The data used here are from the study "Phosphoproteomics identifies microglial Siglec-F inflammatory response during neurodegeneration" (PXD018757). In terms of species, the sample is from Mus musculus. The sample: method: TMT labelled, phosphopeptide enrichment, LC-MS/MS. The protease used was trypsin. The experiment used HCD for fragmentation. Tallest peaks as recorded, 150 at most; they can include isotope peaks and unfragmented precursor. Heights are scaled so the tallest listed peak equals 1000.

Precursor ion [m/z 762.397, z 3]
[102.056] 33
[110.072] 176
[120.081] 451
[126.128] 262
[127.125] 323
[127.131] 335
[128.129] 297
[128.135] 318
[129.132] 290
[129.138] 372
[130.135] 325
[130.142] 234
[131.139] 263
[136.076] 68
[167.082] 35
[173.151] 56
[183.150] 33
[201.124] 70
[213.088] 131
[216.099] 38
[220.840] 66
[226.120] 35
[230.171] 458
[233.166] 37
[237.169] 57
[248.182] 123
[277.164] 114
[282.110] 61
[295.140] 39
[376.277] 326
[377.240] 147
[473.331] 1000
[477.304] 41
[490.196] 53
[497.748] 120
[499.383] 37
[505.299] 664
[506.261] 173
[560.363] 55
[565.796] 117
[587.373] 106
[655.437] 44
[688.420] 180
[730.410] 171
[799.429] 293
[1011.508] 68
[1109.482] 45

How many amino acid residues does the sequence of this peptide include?
15 residues in total.

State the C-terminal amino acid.
Residue: lysine (K).

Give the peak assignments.
376.28 is y1 +K[TMT6plex]; 473.33 is y2 +P; 237.17 is y2^2; 587.37 is y3 +N; 688.42 is y4 +T; 377.24 is b1 +[TMT6plex]-F; 505.30 is b2 +Q; 730.41 is b4 +PQ; 1109.48 is b7 +S[Phospho]PD; 799.43 is b5-98; 1011.51 is b7-98; 477.30 is a2; 213.09 is int PD; 216.10 is int TN; 226.12 is int QP; 120.08 is immonium F; 230.17 is cleaved tag; 126.13 is tag reporter; 127.13 is tag reporter; 127.13 is tag reporter; 128.13 is tag reporter; 128.14 is tag reporter; 129.13 is tag reporter; 129.14 is tag reporter; 130.14 is tag reporter; 130.14 is tag reporter; 131.14 is tag reporter

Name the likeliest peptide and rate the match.
  [TMT6plex]-FQPQS[Phospho]PDFLDITNPK[TMT6plex] | 99%

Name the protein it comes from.
Ubiquitin recognition factor in ER-associated degradation protein 1 (Ufd1, P70362), residues 125 to 139.